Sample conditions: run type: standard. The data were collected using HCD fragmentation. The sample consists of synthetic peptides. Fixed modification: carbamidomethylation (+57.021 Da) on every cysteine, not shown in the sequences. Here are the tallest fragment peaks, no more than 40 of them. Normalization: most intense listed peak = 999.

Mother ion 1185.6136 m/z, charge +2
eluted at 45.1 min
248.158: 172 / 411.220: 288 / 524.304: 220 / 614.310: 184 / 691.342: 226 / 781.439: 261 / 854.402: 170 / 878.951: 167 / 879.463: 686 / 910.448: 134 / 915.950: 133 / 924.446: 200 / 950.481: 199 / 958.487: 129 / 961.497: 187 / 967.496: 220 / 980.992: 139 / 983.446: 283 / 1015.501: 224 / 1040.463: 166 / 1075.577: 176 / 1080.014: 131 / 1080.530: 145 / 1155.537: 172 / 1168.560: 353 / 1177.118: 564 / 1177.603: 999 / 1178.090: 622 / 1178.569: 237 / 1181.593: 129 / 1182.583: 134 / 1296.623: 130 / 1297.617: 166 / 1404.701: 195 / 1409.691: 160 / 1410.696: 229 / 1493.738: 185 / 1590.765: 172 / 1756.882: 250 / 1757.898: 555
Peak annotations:
- 248.158: y2
- 411.220: y3
- 524.304: y4
- 614.310: b6
- 781.439: y7
- 878.951: y16++
- 950.481: y9-NH3
- 961.497: b9
- 967.496: y9
- 1181.593: y11
- 1296.623: y12
- 1297.617: y12 iso1
- 1409.691: y13
- 1410.696: y13 iso1
- 1756.882: y16
Rank 1: VLENSAPHLLDVDADSGLLYTK
Confidence in the match: 90%
Runners-up: -
Molecular formula: C105H168N26O36; Bonds covered: 9 of 21; Order not fixed by the main ion series: V1-A6, P7-L9, V12-D13, A14-D15, S16-L18, T21-K22